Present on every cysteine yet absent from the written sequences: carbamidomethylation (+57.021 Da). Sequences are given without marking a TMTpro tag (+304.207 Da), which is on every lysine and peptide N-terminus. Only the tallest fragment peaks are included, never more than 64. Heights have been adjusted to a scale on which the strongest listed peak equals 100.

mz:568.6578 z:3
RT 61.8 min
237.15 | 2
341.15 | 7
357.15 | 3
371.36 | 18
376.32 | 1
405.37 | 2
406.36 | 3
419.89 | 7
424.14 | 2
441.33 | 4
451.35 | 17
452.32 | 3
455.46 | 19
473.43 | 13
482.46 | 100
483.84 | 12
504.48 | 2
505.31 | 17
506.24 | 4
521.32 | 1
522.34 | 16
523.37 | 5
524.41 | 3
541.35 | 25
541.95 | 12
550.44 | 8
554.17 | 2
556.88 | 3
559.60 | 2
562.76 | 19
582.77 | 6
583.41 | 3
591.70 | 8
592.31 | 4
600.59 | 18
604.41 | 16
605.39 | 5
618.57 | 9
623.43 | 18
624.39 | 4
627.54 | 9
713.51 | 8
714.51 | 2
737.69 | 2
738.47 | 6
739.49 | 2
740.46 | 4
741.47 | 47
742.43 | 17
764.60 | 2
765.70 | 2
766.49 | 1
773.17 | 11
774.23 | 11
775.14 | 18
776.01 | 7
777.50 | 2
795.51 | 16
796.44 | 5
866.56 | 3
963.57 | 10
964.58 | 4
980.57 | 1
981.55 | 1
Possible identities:
1. AEVHPAGDTAK, 0.99
Chemical formula: C62[13C]14H124N16[15N]4O23 | Monoisotopic mass: 1702.9499 Da | Precursor error: +1.0 ppm | Explained intensity: 75% | Backbone bonds with an ion: 10 of 10 | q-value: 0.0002 | Source protein: Golgin subfamily B member 1 (GOLGB1, Q14789) | Precursor neutral mass: 1702.952 Da
Peak labels:
b4^2: 371.36
b1: 376.32
b5^2: 419.89
y1: 451.35
y1 isotope: 452.32
b6^2: 455.46
y7-H2O^2: 473.43
y7^2: 482.46
b7^2: 483.84
b2: 505.31
b2 isotope: 506.24
y2: 522.34
y2 isotope: 523.37
b8^2: 541.35
precursor-H2O^3: 562.76
y9^2: 600.59
b3: 604.41
b10-H2O^2: 618.57
y3: 623.43
y3 isotope: 624.39
b10^2: 627.54
y4: 738.47
y4 isotope: 739.49
b4: 741.47
b4 isotope: 742.43
y5: 795.51
y5 isotope: 796.44
y6: 866.56
y7: 963.57
y7 isotope: 964.58

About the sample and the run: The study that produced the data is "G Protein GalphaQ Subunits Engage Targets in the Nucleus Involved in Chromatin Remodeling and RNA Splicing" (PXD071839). Origin (species): Homo sapiens. Conditions of this sample: strain: HEK293A; material: cells; extract: streptavidin pulldown of biotinylated proteins; multiplexed conditions: Galphaq(Q209L)-TurboID, Galphaq(wild type)-TurboID, TurboID-CaaX control. The peptides result from digestion with trypsin. Fragmentation: CID; instrument: Orbitrap Fusion. The fragment scans are low resolution (about ±0.5 m/z).